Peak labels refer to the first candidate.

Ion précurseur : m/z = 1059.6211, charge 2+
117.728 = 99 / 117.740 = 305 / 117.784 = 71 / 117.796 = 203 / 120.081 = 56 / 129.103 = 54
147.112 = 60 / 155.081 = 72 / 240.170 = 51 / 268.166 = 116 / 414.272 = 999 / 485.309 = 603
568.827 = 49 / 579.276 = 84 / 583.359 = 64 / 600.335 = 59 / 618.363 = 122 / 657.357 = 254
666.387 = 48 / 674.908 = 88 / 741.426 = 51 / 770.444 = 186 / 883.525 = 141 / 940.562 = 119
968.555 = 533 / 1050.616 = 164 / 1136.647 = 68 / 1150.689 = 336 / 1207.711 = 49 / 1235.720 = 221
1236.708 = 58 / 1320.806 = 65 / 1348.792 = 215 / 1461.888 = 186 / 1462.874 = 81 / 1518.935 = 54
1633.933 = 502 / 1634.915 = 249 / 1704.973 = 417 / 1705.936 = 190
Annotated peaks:
147.112  y1 +K
414.272  y4 +PGI
485.309  y5 +A
600.335  y6 +D
657.357  y7 +G
770.444  y8 +I
883.525  y9 +I
1150.689  y12 +PAV
1320.806  y14 +GI
583.359  b5
741.426  b7 +SA
968.555  b10 +GGI
1136.647  b12 +PA
568.827  b12++
1235.720  b13 +V
618.363  b13++
1348.792  b14 +I
674.908  b14++
1461.888  b15 +I
1633.933  b17 +GD
1704.973  b18 +A
129.103  y1-H2O
666.387  b14-NH3++
940.562  a10
1050.616  p-H2O++
155.081  int. PG
268.166  int. GIP
Peptide matches:
  AREILSAGGIPAVIIGDAPGIK [almost certain]
PTMs: none; Theoretical neutral mass: 2117.2208 Da; Precursor error: +3.2 ppm; Explained intensity: 79%; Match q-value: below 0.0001; Taxon: Methanococcus maripaludis; Measured neutral mass: 2117.228 Da; Residues the ladder does not order: A1-L5, S6-A7, G9-I10, P11-A12, P19-I21

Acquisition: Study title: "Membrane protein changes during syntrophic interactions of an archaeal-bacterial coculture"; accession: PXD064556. Organisms in this study: Nitratidesulfovibrio vulgaris str. Hildenborough and Methanococcus maripaludis S2. Conditions of this sample: treatment: monoculture; material: whole cells; medium: CCMA medium, anaerobic, 37 °C; time: stationary phase. The proteins had been digested by trypsin. MS/MS on Orbitrap Exploris 480, fragmentation by HCD.